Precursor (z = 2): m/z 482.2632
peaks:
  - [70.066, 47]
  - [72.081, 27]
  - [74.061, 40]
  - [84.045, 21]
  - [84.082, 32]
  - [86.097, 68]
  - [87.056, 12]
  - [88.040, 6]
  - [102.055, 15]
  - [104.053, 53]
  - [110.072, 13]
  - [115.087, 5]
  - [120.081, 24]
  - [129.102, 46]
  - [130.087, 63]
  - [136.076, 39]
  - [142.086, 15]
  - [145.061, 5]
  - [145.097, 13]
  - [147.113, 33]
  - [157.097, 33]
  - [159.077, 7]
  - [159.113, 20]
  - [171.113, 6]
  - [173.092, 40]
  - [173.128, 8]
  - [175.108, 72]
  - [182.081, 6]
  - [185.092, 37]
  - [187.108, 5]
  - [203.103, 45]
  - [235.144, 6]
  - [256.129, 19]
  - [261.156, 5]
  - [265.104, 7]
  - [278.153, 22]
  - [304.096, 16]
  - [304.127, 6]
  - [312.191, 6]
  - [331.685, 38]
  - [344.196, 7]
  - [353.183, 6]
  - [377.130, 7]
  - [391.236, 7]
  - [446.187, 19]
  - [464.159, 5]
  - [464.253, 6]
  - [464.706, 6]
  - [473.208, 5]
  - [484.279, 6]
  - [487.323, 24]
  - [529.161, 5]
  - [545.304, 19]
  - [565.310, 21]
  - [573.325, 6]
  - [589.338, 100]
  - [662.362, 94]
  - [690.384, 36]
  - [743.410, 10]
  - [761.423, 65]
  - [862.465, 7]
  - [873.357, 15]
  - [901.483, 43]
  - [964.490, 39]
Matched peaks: y_1 at 147.113, y_2 at 278.153, y_3 at 391.236, y_5 at 589.338, y_6 at 690.384, y_7 at 761.423, y_8 at 862.465, b_2 at 203.103, y_1-H2O at 129.102, y_1-NH3 at 130.087, y_7-H2O at 743.410, b_2-H2O at 185.092, b_3-H2O at 256.129, a_1 at 74.061, a_2 at 175.108, TA-CO internal at 145.097, TA internal at 173.092, PTI internal at 312.191, imm(P) at 70.066, imm(K-NH3) at 84.082, imm(L/I) at 86.097, imm(M) at 104.053
Interpretation: TTATPTIMK 0.99
Mods: none
Chemical formula: C41H74N10O14S
Matched intensity: 56%
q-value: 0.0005
Source protein: Protein Smaug homolog 1 (SAMD4A, Q9UPU9)
Location: 627-635
Protein's organism: Homo sapiens
Observed mass: 962.512 Da

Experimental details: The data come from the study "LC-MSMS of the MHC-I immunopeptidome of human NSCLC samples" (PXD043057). Species of origin: Homo sapiens. Recorded for this sample: material: lung tumor tissue; clinical group: non-small cell lung carcinoma; extract: MHC class I immunoprecipitation (W6/32), eluted peptides. The workflow contained no protease digestion step. For these measurements the instrument was orbitrap.